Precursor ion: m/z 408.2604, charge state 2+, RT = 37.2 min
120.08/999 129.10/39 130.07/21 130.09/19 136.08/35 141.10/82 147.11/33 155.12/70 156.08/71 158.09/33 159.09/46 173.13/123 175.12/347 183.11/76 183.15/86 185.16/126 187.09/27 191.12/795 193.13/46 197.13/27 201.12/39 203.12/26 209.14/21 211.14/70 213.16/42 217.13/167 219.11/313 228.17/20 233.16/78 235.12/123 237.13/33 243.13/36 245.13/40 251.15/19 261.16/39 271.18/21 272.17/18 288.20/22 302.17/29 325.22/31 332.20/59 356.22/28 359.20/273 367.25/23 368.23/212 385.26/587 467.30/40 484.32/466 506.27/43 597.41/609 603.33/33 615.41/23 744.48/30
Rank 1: AFIVPIR
Confidence: 0.99
Could also be: none close
PTMs: none
Chemical formula: C40H66N10O8
Theoretical neutral mass: 814.5065 Da
Share of listed intensity explained: 75%
Bond coverage: 6 of 6
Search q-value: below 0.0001
Measured neutral mass: 814.506 Da
Annotation: 175.12 is y1+, 288.20 is y2+, 385.26 is y3+, 484.32 is y4+, 597.41 is y5+, 744.48 is y6+, 219.11 is b2+, 332.20 is b3+, 158.09 is y1-NH3+, 271.18 is y2-NH3+, 367.25 is y3-H2O+, 368.23 is y3-NH3+, 467.30 is y4-NH3+, 191.12 is a2+, 183.15 is int. PI-CO, 185.16 is int. IV-CO, 197.13 is int. VP, 211.14 is int. PI, 213.16 is int. IV, 233.16 is int. FI-CO, 261.16 is int. FI, 120.08 is imm F

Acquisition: The sample was sourced from Mus musculus. Sample details: material: kidney mitochondrial membranes; genotype: wild type; health: healthy; time: age 4-5 weeks. Proteolytic enzyme: trypsin. Note that the data were acquired on Q Exactive HF with HCD fragmentation.